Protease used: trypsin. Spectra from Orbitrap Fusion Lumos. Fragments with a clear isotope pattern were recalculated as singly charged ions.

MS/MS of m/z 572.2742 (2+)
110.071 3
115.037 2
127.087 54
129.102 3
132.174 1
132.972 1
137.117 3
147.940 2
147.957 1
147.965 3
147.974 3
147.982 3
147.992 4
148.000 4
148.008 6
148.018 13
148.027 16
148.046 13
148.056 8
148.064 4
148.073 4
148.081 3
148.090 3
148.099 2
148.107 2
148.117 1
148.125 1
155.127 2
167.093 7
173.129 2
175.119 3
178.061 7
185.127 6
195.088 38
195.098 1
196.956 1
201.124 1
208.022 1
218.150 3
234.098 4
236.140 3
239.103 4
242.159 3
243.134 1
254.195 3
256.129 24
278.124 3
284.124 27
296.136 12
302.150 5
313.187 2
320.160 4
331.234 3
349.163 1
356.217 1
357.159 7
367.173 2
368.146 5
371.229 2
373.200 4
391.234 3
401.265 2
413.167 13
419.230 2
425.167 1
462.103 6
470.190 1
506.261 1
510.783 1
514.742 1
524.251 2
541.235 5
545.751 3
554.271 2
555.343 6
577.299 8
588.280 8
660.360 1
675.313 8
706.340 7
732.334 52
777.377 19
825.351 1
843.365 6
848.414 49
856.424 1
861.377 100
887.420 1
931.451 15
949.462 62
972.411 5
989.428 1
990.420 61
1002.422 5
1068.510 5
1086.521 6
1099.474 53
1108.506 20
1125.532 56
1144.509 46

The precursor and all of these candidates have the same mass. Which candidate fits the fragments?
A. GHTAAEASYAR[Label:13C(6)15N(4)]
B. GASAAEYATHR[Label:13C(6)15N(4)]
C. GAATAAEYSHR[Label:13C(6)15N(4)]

Option A.

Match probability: 99%
Identified fragments:
y1 185.127
y3 419.230
y4 506.261
y5 577.299
y6 706.340
y7 777.377
y8 848.414
y9 949.462
y10 1086.521
b2 195.088
b3 296.136
b4 367.173
y9-H2O 931.451
y10-H2O 1068.510
b3-H2O 278.124
b4-H2O 349.163
a2 167.093
immonium H 110.071